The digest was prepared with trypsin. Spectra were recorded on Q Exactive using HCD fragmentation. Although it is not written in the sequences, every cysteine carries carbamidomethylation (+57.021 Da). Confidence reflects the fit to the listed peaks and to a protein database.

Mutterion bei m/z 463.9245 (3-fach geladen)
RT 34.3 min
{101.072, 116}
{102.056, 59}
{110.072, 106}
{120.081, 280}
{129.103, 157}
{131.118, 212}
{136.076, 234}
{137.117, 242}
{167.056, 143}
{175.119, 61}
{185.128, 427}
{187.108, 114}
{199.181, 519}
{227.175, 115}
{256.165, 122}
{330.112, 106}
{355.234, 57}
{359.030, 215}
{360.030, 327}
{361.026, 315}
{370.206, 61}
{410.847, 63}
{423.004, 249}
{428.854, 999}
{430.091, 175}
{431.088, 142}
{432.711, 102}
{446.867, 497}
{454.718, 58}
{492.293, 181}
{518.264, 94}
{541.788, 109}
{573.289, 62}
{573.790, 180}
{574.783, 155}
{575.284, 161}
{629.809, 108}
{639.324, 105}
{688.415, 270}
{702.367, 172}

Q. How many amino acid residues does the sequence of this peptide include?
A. Peptide length = 12 residues.

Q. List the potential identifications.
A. LLQAM(ox)EPVHVAR(+10)
Certainty: 99%

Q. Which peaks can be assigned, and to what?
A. 185.128 y_1 +R(+10) | 256.165 y_2 +A | 492.293 y_4 +HV | 688.415 y_6 +PV | 227.175 b_2 +LL | 355.234 b_3 +Q | 518.264 b_9++ | 573.289 y_10-H2O++ | 573.790 y_10-NH3++ | 199.181 a_2 | 101.072 Q immonium | 102.056 E immonium | 110.072 H immonium